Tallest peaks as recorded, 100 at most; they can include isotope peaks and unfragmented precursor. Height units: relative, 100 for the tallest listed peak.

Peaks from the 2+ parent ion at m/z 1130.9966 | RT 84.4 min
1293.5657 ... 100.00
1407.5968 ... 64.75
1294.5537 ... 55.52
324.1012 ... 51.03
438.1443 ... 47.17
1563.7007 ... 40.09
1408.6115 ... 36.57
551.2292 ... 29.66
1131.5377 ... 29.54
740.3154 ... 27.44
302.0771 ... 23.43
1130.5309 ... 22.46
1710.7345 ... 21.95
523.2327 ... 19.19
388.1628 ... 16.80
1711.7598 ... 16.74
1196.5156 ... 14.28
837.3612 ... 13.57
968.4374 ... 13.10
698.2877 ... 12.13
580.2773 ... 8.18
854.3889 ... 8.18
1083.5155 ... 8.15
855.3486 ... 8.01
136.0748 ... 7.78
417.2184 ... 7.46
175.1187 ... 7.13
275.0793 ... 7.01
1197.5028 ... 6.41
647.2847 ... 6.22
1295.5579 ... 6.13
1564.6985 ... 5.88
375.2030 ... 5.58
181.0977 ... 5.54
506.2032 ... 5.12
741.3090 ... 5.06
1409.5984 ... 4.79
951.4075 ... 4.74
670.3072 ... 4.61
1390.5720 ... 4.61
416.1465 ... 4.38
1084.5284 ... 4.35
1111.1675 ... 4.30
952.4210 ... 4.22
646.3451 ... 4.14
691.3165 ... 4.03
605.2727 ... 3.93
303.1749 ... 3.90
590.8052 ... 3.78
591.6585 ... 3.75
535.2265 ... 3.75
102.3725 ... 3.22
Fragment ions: {"175.1187": "y1", "303.1749": "y2", "417.2184": "y3", "580.2773": "y4", "740.3154": "y5", "855.3486": "y6", "1196.5156": "y10", "647.2847": "y11++", "1407.5968": "y12", "1563.7007": "y14", "1710.7345": "y15", "324.1012": "b2", "438.1443": "b3", "551.2292": "b4", "698.2877": "b5", "854.3889": "b7", "968.4374": "b8", "1293.5657": "b12", "1390.5720": "y12-NH3", "837.3612": "b7-NH3", "951.4075": "b8-NH3", "523.2327": "a4", "275.0793": "int C[Carbamidomethyl]N", "375.2030": "int NIF", "388.1628": "int C[Carbamidomethyl]NI", "136.0748": "Imm-Y", "1408.6115": "y12 M+1", "1564.6985": "y14 M+1"}
Peptide matches:
- YC[Carbamidomethyl]NIFGVNPGGNLDC[Carbamidomethyl]YNQR: 99%
Modifications: carbamidomethylation on C2 and carbamidomethylation on C15 | Precursor error: -0.1 ppm | Intensity explained: 71% | Cleavages seen: 14 of 18 | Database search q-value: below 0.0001 | Observed mass: 2259.979 Da

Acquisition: The sample comes from Arabidopsis thaliana. The sample: strain: Columbia-0; genotype: wild type. Proteins were cut into peptides with trypsin. MS/MS on Q Exactive HF, fragmentation by HCD.